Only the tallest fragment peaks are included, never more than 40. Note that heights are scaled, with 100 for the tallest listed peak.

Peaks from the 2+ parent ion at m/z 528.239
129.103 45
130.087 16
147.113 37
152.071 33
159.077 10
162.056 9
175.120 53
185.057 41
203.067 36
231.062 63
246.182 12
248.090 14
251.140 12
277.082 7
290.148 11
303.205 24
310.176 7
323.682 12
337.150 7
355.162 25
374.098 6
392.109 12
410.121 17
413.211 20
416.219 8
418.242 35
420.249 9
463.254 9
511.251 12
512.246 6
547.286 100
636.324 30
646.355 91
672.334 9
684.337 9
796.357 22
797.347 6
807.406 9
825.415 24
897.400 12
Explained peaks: y1 at 147.11, y2 at 246.18, y4 at 420.25, y6 at 636.32, y7 at 796.36, y8 at 897.40, b2 at 159.08, y1-18 at 129.10, y1-17 at 130.09
Plausible peptides:
- ASTC(cam)SESSVK, probability 99%
Theoretical neutral mass: 1054.4601 Da
Bonds covered: 6 of 9
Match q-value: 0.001
Residues whose order the peaks leave open: A1-S2, S5-E6

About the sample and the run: The sample is from Arabidopsis thaliana. Experimental condition: strain: Col-0; genotype: wild type; material: seedlings (cotyledons); treatment: none (no lincomycin); time: 6 days after sowing; extract: soluble protein fraction. The enzyme used for digestion was trypsin. The data come from Q Exactive.